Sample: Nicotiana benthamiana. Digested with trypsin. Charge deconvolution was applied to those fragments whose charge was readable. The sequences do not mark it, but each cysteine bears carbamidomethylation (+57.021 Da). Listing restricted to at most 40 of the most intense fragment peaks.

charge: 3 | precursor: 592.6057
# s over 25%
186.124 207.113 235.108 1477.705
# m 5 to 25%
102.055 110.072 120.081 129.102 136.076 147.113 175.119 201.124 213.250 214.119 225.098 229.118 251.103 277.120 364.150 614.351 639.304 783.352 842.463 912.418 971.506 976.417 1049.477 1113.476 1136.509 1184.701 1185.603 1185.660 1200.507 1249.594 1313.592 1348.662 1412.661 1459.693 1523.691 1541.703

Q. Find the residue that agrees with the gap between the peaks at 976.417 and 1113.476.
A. A difference of 137.059 is observed; it matches histidine (H), residue mass 137.059.

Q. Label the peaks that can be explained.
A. y_1 = 175.119, y_7 = 976.417, y_8 = 1113.476, y_9 = 1200.507, y_10 = 1313.592, y_11 = 1412.661, y_12 = 1541.703, b_2 = 235.108, b_3 = 364.150, y_5-CH4SO = 639.304, y_7-CH4SO = 912.418, y_8-CH4SO = 1049.477, y_9-CH4SO = 1136.509, y_10-CH4SO = 1249.594, y_11-CH4SO = 1348.662, y_12-CH4SO = 1477.705, y_12-H2O = 1523.691, a_2 = 207.113, int LS = 201.124, int SH = 225.098, int EV = 229.118, int FE = 277.120, E immonium = 102.055, H immonium = 110.072, F immonium = 120.081

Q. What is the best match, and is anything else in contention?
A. SFEVLSHCLHM(ox)M(ox)PR (prob. 0.99)

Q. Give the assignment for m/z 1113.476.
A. The ion y_8 gives the peak at m/z 1113.476; it corresponds to the last 8 residues (HCLHMMPR), charge 1+.

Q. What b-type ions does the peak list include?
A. b2 and b3.

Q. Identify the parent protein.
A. Lysine--tRNA ligase (LOC104224877, A0A1U7WKX1, Nicotiana sylvestris), residues 172 to 185 (not unique: other genes encoding it, 2).

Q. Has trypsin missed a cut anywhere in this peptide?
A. No, none.